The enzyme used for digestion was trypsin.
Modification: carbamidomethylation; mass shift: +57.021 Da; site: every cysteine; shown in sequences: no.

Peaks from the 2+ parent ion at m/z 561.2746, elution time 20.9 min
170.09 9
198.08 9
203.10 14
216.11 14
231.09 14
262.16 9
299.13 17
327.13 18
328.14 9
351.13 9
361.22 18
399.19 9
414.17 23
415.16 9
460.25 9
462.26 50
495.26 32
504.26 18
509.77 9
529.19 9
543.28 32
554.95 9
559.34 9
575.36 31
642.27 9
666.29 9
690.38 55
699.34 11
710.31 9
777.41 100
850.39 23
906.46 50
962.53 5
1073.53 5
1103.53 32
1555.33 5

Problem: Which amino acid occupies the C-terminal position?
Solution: R = arginine.

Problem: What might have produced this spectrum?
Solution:
1. GGTESDLTVSR (confident)

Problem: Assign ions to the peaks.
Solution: y2 (262.16), y3 (361.22), y4 (462.26), y5 (575.36), y6 (690.38), y7 (777.41), y8 (906.46), y9 2+ (504.26), b3 (216.11), y9-H2O 2+ (495.26), b4-H2O (327.13), b5-H2O (414.17), b6-H2O (529.19), b7-H2O (642.27)

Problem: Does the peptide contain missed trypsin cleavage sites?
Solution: Missed sites: 0.

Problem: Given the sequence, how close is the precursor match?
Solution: Calculation gives m/z 561.2753, hence an error of -1.2 ppm.

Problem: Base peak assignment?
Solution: The identity of the m/z 777.41 peak is y7: the last 7 residues (SDLTVSR), charge 1+.

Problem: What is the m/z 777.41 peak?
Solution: Peak m/z 777.41 -> y7: the last 7 residues (SDLTVSR), charge 1+.